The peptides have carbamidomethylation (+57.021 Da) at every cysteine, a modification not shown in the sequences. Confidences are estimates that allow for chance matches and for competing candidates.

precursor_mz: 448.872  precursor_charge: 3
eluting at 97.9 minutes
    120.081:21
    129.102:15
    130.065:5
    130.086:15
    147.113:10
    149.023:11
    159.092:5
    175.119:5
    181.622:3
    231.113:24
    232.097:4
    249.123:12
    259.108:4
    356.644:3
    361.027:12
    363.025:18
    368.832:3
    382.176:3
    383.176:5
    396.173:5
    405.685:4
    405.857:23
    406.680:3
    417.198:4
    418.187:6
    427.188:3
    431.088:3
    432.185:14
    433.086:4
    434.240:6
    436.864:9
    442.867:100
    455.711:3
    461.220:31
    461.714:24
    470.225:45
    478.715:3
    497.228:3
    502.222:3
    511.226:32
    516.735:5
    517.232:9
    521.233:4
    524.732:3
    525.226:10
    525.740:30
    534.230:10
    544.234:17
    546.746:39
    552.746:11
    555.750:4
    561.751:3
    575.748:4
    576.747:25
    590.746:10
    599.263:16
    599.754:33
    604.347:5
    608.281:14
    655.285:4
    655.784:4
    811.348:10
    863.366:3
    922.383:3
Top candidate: none found
Precursor neutral mass: 1343.594 Da

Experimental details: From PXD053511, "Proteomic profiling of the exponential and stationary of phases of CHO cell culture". This one is from Cricetulus griseus. Sample details: strain: CHO-K1GS (non-antibody producing); material: cell pellet; medium: CD FortiCHO with 4 mM L-glutamine; treatment: cycloheximide before harvest; dose: 100 µg/ml for 5 min; time: 96 h (exponential phase). Proteolysis: trypsin. Acquisition: HCD on Orbitrap Eclipse.